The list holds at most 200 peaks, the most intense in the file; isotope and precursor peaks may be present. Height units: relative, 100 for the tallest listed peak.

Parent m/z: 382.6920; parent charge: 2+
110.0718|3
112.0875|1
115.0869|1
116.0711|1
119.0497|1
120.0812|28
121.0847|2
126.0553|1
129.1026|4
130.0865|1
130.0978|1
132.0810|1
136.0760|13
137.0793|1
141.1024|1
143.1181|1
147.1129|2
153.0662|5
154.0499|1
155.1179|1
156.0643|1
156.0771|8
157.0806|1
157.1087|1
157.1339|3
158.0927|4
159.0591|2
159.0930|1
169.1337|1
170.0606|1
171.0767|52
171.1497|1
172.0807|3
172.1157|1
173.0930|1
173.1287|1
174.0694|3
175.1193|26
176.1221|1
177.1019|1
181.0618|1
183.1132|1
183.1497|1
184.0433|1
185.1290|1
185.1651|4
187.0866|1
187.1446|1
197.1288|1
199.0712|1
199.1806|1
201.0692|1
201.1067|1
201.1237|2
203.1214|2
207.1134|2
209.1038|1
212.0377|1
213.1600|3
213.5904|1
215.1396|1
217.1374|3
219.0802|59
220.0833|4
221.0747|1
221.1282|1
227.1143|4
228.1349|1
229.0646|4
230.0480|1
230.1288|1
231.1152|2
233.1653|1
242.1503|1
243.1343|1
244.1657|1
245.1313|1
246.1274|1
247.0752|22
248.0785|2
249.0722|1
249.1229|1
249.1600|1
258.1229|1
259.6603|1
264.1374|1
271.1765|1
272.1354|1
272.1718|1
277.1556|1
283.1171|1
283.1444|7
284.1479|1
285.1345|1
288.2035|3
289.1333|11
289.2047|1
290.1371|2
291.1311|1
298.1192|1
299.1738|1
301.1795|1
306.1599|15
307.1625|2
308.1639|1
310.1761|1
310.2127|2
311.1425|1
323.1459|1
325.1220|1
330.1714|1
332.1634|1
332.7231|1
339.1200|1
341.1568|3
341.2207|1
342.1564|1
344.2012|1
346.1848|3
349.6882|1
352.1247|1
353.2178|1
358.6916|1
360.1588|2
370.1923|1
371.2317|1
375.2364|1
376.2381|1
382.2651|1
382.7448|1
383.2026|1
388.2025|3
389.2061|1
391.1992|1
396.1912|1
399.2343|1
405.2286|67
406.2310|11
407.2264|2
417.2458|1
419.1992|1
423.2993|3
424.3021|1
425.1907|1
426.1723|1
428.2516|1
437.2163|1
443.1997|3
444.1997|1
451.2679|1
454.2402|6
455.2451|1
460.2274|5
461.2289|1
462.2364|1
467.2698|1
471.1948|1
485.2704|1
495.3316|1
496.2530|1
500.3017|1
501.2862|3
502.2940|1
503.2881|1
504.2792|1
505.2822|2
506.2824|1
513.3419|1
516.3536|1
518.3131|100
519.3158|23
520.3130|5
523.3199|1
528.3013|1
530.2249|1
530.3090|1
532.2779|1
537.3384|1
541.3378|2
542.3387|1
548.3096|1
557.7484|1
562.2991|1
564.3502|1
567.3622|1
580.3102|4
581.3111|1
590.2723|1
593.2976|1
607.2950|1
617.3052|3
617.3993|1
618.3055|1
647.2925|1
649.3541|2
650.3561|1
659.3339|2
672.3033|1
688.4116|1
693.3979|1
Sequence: DMIVMR
P(correct): 98%
Calculated mass: 763.3721 Da | Error: -3.4 ppm | Intensity explained: 58% | Source protein: Alpha-aminoadipic semialdehyde synthase, mitochondrial (AASS, Q9UDR5) | Protein's organism: Homo sapiens | Residues the ladder does not order: none
Fragment ions: 112.09 is imm. R-NH3 | 157.11 is y(1)-H2O | 158.09 is y(1)-NH3 | 175.12 is y(1) | 176.12 is y(1) 13C | 185.17 is int(IV-CO) | 203.12 is int(VM-CO) | 213.16 is int(IV) | 217.14 is int(MI-CO) | 219.08 is a(2) | 220.08 is a(2) 13C | 229.06 is b(2)-H2O | 231.12 is int(VM) | 245.13 is int(MI) | 247.08 is b(2) | 248.08 is b(2) 13C | 259.66 is y(4)++ | 289.13 is y(2)-NH3 | 290.14 is y(2)-NH3 13C | 306.16 is y(2) | 307.16 is y(2) 13C | 308.16 is y(2) 13C2 | 332.16 is a(3) | 344.20 is int(MIV) | 360.16 is b(3) | 388.20 is y(3)-NH3 | 389.21 is y(3)-NH3 13C | 405.23 is y(3) | 406.23 is y(3) 13C | 500.30 is y(4)-H2O | 501.29 is y(4)-NH3 | 502.29 is y(4)-NH3 13C | 518.31 is y(4) | 519.32 is y(4) 13C | 590.27 is b(5) | 649.35 is y(5) | 650.36 is y(5) 13C

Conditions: organism=Homo sapiens. The sample was digested using trypsin. Acquired with HCD fragmentation.